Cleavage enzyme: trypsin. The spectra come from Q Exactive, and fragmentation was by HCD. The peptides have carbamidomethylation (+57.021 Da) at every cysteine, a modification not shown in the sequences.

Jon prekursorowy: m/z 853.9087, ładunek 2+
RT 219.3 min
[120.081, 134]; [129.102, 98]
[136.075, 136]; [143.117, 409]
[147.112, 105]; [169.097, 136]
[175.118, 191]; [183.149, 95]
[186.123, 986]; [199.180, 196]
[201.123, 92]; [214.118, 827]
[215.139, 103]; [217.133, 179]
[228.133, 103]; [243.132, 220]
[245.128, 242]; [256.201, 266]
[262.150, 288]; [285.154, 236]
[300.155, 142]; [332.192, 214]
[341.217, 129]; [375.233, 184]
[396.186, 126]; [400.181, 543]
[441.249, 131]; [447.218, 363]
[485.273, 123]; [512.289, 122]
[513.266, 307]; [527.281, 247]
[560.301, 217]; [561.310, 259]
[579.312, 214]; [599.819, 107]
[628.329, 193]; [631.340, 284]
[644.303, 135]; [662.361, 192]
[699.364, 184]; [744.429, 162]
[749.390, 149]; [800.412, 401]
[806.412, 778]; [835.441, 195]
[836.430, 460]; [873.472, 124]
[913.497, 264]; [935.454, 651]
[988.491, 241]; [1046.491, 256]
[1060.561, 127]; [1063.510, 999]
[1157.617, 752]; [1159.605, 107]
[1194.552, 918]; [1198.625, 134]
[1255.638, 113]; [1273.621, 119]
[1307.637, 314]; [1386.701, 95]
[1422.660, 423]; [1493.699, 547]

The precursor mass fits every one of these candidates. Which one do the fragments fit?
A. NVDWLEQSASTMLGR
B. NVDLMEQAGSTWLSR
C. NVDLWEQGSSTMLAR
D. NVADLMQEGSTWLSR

Final answer: D, NVADLMQEGSTWLSR.

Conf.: 0.99
Annotated peaks: y1 = 175.118, a2 = 186.123, internal LS = 201.123, b2 = 214.118, y2 = 262.150, b3 = 285.154, internal ADL = 300.155, y3 = 375.233, b4 = 400.181, a5 = 485.273, b5 = 513.266, y4 = 561.310, b6 = 644.303, y5 = 662.361, y6 = 749.390, y7 = 806.412, y8 = 935.454, y9-17 = 1046.491, y9 = 1063.510, y10 = 1194.552, y11 = 1307.637, y12 = 1422.660, y13 = 1493.699